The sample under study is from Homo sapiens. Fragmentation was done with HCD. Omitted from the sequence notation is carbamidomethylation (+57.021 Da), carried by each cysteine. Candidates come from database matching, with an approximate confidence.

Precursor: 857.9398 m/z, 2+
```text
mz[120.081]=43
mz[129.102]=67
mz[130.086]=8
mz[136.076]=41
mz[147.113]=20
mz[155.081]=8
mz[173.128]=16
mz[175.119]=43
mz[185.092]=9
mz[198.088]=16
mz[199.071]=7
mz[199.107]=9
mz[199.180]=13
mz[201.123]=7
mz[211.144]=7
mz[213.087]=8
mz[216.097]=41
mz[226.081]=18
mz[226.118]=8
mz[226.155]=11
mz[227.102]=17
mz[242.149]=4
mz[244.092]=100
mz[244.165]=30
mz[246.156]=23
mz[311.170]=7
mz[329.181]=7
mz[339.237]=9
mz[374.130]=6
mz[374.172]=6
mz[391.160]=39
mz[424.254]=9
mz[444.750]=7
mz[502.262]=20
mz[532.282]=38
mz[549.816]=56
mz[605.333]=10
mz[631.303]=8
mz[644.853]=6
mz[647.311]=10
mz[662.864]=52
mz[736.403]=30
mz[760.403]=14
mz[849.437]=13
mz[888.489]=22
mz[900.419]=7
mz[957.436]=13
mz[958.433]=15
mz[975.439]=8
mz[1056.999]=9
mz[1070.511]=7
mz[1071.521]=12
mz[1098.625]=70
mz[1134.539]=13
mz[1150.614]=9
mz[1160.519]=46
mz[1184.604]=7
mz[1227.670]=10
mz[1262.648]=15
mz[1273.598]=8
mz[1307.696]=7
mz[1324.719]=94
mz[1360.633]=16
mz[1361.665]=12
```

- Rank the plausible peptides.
  NEFPEPIKLDKNDR
Probability correct: 99%

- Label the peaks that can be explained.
  m/z 175.119: y(1)
m/z 532.282: y(4)
m/z 647.311: y(5)
m/z 888.489: y(7)
m/z 444.750: y(7)^2+
m/z 1098.625: y(9)
m/z 549.816: y(9)^2+
m/z 1227.670: y(10)
m/z 1324.719: y(11)
m/z 662.864: y(11)^2+
m/z 736.403: y(12)^2+
m/z 244.092: b(2)
m/z 391.160: b(3)
m/z 605.333: y(10)-H2O^2+
m/z 1307.696: y(11)-NH3
m/z 226.081: b(2)-H2O
m/z 374.130: b(3)-NH3
m/z 216.097: a(2)
m/z 199.107: internal-PE-CO
m/z 211.144: internal-PI
m/z 227.102: internal-PE
m/z 339.237: internal-PIK
m/z 374.172: internal-EFP
m/z 120.081: imm F

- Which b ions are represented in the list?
  b2 and b3.

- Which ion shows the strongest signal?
  Ion b(2) is the peak at m/z 244.092: the first 2 residues (NE), charge 1+.